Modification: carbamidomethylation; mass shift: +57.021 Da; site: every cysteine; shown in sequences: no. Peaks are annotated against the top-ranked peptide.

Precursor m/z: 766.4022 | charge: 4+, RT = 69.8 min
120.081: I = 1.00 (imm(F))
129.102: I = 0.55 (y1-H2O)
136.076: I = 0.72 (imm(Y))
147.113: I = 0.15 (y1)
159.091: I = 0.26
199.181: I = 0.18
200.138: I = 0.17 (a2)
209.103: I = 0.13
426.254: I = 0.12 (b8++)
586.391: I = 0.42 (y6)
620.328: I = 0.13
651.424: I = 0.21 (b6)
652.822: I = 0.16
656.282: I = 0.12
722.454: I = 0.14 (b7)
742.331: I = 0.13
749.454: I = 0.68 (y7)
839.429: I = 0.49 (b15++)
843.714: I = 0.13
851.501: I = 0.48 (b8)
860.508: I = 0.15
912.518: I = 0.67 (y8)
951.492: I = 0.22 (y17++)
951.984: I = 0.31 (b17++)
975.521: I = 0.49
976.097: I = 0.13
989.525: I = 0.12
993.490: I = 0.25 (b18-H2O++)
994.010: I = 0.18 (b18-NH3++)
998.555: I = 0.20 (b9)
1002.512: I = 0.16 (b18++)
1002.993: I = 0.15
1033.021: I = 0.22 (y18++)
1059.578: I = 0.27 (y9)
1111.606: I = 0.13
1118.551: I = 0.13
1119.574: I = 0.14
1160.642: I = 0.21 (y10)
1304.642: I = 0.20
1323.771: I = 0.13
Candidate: NLKPVVAEFYGSKEDPQTFYYAVAVVK
How sure: strong, 90%
Alternative assignments: none
Precursor error: -0.1 ppm
Protein match: Serotransferrin (TF, P02787)
Position in protein: 95-121
Taxon: Homo sapiens
Stretches of unproven order: N1-V6, G11-D15, P16-Q17, A22-V26

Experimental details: The sample derives from Homo sapiens. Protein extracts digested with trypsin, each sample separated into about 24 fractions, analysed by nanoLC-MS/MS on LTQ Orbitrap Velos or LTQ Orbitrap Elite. Fragmentation type: HCD.